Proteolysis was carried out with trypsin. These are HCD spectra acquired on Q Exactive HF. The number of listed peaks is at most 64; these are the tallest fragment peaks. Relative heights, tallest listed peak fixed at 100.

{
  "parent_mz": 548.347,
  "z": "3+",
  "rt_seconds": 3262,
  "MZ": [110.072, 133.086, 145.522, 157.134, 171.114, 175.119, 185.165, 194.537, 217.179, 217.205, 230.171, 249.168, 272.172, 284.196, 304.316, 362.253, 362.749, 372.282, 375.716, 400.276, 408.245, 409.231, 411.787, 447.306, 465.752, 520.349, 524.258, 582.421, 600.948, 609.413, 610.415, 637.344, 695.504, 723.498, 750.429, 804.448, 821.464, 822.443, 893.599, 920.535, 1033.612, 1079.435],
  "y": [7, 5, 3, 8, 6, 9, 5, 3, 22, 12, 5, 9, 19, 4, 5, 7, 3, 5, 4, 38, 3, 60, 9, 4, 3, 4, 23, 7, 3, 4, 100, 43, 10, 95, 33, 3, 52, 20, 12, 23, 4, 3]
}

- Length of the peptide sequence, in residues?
  13 amino acid residues.

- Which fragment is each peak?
  * 175.119 = y1 +R
* 272.172 = y2 +P
* 409.231 = y3 +H
* 524.258 = y4 +D
* 637.344 = y5 +L
* 750.429 = y6 +L
* 375.716 = y6++
* 821.464 = y7 +A
* 920.535 = y8 +V
* 1033.612 = y9 +L
* 400.276 = b2 +(+229.16)-GL
* 610.415 = b4 +PL
* 723.498 = b5 +L
* 893.599 = b7 +VA
* 372.282 = a2
* 582.421 = a4
* 695.504 = a5
* 171.114 = VA internal
* 284.196 = LVA internal
* 110.072 = immonium H
* 230.171 = tag ion

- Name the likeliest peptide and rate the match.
  (+229.16)-GLPLLVALLDHPR (prob. 99%)

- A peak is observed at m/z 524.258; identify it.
  Identity of m/z 524.258: y4 - the last 4 residues (DHPR), charge 1+.

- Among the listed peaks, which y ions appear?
  y1, y2, y3, y4, y5, y6, y7, y8 and y9.